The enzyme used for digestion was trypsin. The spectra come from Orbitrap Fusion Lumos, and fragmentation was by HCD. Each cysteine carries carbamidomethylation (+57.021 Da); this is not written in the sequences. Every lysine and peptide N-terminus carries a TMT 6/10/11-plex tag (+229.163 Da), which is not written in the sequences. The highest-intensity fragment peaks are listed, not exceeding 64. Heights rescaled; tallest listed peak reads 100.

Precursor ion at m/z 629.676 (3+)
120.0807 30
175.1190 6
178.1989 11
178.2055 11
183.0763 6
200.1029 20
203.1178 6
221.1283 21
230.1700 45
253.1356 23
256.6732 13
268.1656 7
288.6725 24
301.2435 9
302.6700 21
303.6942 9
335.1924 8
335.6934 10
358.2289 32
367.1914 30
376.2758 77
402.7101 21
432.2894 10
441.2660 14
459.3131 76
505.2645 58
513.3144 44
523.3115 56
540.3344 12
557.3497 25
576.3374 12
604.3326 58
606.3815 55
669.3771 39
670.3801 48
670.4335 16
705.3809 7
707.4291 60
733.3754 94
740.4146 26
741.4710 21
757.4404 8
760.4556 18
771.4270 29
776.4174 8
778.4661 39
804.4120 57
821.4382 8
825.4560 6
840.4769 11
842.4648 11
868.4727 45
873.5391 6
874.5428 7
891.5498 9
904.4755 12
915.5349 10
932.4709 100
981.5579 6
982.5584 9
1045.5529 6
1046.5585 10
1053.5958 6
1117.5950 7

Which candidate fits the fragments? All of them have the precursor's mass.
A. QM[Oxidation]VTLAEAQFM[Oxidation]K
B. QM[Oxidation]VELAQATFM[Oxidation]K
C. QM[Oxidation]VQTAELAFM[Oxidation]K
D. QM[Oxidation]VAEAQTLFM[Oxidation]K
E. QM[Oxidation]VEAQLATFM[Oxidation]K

E, which is QM[Oxidation]VEAQLATFM[Oxidation]K. Count the b and y ions that match: 8 for A, 11 for B, 8 for C, 8 for D and 13 for E.

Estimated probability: 0.99
Ions assigned: 932.4709: b6; 733.3754: b4; 376.2758: y1; 459.3131: y2-CH4SO; 707.4291: y4-CH4SO; 505.2645: b2; 604.3326: b3; 804.4120: b5; 523.3115: y2; 606.3815: y3-CH4SO; 670.3801: y3; 868.4727: b6-CH4SO; 230.1700: whole tag; 669.3771: b4-CH4SO; 778.4661: y5-CH4SO; 358.2289: b1; 120.0807: imm. F; 771.4270: y4; 740.4146: b5-CH4SO; 200.1029: AQ internal; 441.2660: b2-CH4SO; 904.4755: a6; 576.3374: a3; 540.3344: b3-CH4SO; 842.4648: y5; 335.6934: y3++; 891.5498: y6-CH4SO; 303.6942: y3-CH4SO++; 776.4174: a5; 705.3809: a4; 981.5579: b7-CH4SO; 1045.5529: b7